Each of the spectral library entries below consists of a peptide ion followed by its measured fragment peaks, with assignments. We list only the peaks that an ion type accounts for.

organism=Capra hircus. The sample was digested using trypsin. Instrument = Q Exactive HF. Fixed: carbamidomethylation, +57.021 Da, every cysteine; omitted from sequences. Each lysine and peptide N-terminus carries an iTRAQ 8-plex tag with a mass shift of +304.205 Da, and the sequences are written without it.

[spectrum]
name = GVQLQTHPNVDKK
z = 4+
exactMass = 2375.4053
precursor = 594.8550
Product m/z|norm. int. [%]|Annotation
101.071|23|Imm-Q
110.071|100|Imm-H
211.120|7|int TH-28
212.103|17|int PN
239.115|6|int TH
242.151|6|int QL
305.210|10|cleaved tag
362.231|25|b1
433.305|10|a2
442.310|10|y2(2+)
451.315|16|y1
461.300|33|b2
561.362|5|a3
589.359|52|b3
606.381|7|y5(2+)
654.907|29|y6(2+)
674.450|6|a4
702.443|23|b4
830.501|21|b5
913.537|15|b6-18
931.551|12|b6
ID confidence: secure

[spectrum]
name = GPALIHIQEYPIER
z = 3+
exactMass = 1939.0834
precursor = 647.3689
Product m/z|norm. int. [%]|Annotation
110.071|100|Imm-H
136.076|48|Imm-Y
175.119|25|y1
223.156|11|int IH-28
251.150|8|int IH
362.231|13|b1
447.275|8|b6(2+)
502.325|8|a3
514.299|10|y4
530.319|29|b3
643.405|40|b4
677.361|12|y5
756.488|26|b5
806.400|8|y6
917.439|8|y7-17
934.464|19|y7
1047.540|15|y8
1184.599|10|y9
ID confidence: secure

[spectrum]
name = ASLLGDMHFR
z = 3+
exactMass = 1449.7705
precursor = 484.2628
Product m/z|norm. int. [%]|Annotation
104.053|15|Imm-M
110.071|100|Imm-H
175.119|54|y1
322.186|29|y2
445.265|74|b2-18
459.245|24|y3
463.276|97|b2
576.364|23|b3
590.290|46|y4
762.333|59|y6
875.420|26|y7
ID confidence: secure